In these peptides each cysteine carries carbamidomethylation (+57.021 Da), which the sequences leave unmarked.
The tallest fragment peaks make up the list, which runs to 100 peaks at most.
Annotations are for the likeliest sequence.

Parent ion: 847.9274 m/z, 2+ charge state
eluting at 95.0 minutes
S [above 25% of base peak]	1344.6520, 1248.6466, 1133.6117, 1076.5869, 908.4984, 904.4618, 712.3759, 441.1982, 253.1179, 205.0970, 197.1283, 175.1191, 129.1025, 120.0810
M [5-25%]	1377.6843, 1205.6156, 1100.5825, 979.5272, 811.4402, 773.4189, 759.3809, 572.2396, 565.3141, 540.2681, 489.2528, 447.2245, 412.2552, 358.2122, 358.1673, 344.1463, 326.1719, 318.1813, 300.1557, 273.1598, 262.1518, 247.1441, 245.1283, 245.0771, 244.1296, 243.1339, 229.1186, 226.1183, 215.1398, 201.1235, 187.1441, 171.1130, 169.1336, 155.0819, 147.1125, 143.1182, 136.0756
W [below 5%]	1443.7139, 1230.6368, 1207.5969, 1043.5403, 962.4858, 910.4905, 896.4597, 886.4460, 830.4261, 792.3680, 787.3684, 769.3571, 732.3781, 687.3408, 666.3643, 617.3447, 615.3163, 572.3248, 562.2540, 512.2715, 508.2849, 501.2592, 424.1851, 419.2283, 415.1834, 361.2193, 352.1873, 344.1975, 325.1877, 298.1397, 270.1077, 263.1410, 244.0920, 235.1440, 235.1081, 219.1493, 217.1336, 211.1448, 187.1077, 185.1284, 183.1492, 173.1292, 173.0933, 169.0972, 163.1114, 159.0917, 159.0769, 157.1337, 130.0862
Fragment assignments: 175.1191 (y1 +R), 262.1518 (y2 +S), 361.2193 (y3 +V), 508.2849 (y4 +F), 565.3141 (y5 +G), 712.3759 (y6 +F), 811.4402 (y7 +V), 908.4984 (y8 +P), 979.5272 (y9 +A), 1076.5869 (y10 +P), 1133.6117 (y11 +G), 1248.6466 (y12 +D), 1377.6843 (y13 +E), 205.0970 (b2 +FG), 318.1813 (b3 +L), 447.2245 (b4 +E), 562.2540 (b5 +D), 787.3684 (b8 +GPA), 245.1283 (y2-NH3), 344.1975 (y3-NH3), 1230.6368 (y12-H2O), 769.3571 (b8-H2O), 419.2283 (a4), 143.1182 (GL-CO internal), 155.0819 (GP internal), 169.0972 (PA internal), 169.1336 (PV-CO internal), 171.1130 (GL internal), 187.1077 (VS internal), 197.1283 (PV internal), 215.1398 (LE-CO internal), 219.1493 (VF-CO internal), 226.1183 (GPA internal), 243.1339 (LE internal), 245.0771 (ED internal), 247.1441 (VF internal), 270.1077 (DGP internal), 300.1557 (GLE internal), 415.1834 (GLED internal), 120.0810 (imm F)
Suggested sequence: FGLEDGPAPVFGFVSR
P(correct): 99%
Alternatives: none close
Modified residues: none
Elemental formula: C80H115N19O22
Calculated monoisotopic mass: 1693.8464 Da
Backbone bonds with an ion: 14 of 15
Observed mass: 1693.840 Da

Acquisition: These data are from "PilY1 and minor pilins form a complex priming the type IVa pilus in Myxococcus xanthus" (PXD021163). Sample from Myxococcus xanthus DK 1622. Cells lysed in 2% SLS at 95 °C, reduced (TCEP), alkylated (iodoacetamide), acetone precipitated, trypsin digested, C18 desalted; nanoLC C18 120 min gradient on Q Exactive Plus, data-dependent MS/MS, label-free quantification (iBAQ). Sample details: strain: DK1622 derivative. The digesting enzyme was trypsin.